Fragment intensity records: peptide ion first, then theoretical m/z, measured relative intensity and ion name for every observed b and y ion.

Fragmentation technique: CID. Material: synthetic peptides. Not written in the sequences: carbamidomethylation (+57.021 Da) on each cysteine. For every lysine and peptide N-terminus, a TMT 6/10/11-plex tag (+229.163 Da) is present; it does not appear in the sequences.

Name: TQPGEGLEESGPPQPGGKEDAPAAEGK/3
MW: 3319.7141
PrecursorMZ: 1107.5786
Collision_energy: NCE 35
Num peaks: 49
331.218 2 b1
376.276 2 y1
433.297 15 y2
459.276 15 b2
562.340 5 y3
613.351 2 b4
633.377 6 y4
704.414 4 y5
737.419 2 y10++
742.393 15 b5
765.930 6 y11++
794.441 1 y12++
799.415 4 b6
801.467 26 y6
842.967 51 y13++
872.504 78 y7
912.499 7 b7
955.523 8 y15++
987.531 9 y8
1004.049 43 y16++
1032.560 11 y17++
1041.541 11 b8
1076.076 9 y18++
1116.573 4 y9
1140.597 7 y19++
1167.603 9 b19++
1170.584 14 b9
1205.119 5 y20++
1225.116 100 b20++
1257.616 12 b10
1260.635 17 b21++
1261.661 7 y21++
1290.171 17 y22++
1309.161 1 b22++
1314.637 24 b11
1344.679 6 b23++
1354.693 3 y23++
1380.198 4 b24++
1383.203 3 y24++
1411.690 2 b12
1431.730 44 y25++
1444.719 17 b25++
1473.831 3 y10
1530.853 4 y11
1587.874 2 y12
1636.802 24 b14
1684.927 18 y13
1847.897 1 b17
1910.038 2 y15

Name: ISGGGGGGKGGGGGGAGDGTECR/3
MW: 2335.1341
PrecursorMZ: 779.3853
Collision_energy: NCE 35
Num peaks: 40
335.150 9 y2
343.254 7 b1
430.286 4 b2
487.308 2 b3
544.329 3 b4
565.240 8 y4
593.851 3 b10++
601.351 1 b5
604.241 3 y14++
622.261 94 y5
650.872 5 b12++
658.372 1 b6
679.383 6 b13++
707.894 7 b14++
715.394 2 b7
736.405 8 b15++
737.288 1 y6
772.415 3 b8
794.310 3 y7
800.434 4 b17++
811.381 1 y16++
839.892 2 y17++
857.947 100 b18++
865.347 2 y8
868.403 2 y18++
886.458 3 b19++
896.913 3 y19++
922.368 3 y9
925.424 3 y20++
936.982 5 b20++
953.935 8 y21++
979.390 4 y10
997.451 44 y22++
1001.503 26 b21++
1036.411 3 y11
1081.518 12 b22++
1093.433 1 y12
1129.673 1 b9
1150.454 1 y13
1207.476 3 y14

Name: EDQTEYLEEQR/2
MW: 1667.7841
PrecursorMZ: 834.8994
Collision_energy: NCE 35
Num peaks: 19
303.178 35 y2
337.677 1 y5++
359.213 20 b1
432.220 22 y3
474.240 100 b2
561.263 7 y4
602.298 20 b3
674.347 11 y5
703.346 19 b4
837.410 3 y6
966.453 10 y7
995.452 44 b6
1067.500 19 y8
1108.536 36 b7
1195.559 62 y9
1237.579 46 b8
1310.586 21 y10
1366.621 50 b9
1494.680 13 b10

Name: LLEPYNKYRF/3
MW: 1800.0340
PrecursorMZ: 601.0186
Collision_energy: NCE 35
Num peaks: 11
343.254 8 b1
456.338 12 b2
478.779 2 y5++
585.381 83 b3
608.837 100 y7++
658.903 23 b7++
673.359 8 y8++
729.901 23 y9++
740.434 17 b8++
845.497 4 b5
1216.668 2 y7